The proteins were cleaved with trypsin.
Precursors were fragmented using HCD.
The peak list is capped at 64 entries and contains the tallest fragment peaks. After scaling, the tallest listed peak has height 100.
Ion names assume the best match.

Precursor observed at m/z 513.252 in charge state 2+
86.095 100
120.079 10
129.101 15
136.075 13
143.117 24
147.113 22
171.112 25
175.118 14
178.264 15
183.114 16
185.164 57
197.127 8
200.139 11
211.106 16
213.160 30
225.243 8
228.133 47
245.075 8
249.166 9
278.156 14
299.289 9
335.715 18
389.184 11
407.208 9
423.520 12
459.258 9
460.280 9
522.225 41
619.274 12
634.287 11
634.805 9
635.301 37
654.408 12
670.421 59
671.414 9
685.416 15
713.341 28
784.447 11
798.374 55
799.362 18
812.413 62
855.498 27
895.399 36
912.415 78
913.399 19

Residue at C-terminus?
Lysine, written K.

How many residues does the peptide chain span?
Its length is 8 residues.

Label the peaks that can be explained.
y1+ at 147.113, y2+ at 278.156, y4+ at 522.225, y5+ at 635.301, y6+ at 798.374, y7+ at 912.415, b2+ at 228.133, y1-H2O+ at 129.101, y3-H2O+ at 389.184, y7-NH3+ at 895.399, b2-NH3+ at 211.106, a2+ at 200.139, immonium L/I at 86.095, immonium Y at 136.075

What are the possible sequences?
- INYLDEMK, probability 99%

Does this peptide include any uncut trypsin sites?
Zero missed sites.